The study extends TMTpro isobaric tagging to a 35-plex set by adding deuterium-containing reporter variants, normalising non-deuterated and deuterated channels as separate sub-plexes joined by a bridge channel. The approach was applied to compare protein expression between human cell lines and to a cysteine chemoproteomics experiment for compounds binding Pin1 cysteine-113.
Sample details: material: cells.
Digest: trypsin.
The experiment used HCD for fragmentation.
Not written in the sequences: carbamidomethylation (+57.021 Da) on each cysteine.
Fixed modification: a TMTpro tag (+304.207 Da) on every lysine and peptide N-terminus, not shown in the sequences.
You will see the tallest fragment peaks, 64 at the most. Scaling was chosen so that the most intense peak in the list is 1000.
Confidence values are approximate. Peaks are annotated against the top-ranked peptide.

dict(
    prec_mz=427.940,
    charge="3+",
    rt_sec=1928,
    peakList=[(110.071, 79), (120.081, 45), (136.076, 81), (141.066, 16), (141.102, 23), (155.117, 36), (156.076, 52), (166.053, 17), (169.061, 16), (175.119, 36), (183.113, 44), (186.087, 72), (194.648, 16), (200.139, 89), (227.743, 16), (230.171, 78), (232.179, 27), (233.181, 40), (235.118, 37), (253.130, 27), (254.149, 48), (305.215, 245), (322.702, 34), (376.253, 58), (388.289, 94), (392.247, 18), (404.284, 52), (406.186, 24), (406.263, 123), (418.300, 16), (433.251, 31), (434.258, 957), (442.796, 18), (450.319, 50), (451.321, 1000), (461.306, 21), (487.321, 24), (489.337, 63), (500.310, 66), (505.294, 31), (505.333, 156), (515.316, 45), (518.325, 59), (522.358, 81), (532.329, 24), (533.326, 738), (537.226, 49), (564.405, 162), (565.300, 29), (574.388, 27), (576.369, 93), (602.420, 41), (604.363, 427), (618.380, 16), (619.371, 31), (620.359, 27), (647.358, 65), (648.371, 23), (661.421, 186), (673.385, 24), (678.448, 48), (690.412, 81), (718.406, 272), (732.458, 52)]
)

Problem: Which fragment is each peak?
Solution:
451.321: y1
564.405: y2
678.448: y4
404.284: b1
533.326: b2
604.363: b3
718.406: b5
661.421: y4-NH3
732.458: y5-NH3
515.316: b2-H2O
505.333: a2
576.369: a3
690.412: a5
186.087: AGG internal
305.215: tag ion

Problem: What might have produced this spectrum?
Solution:
* VEAGGLK 0.90

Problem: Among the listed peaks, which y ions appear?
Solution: y1, y2 and y4.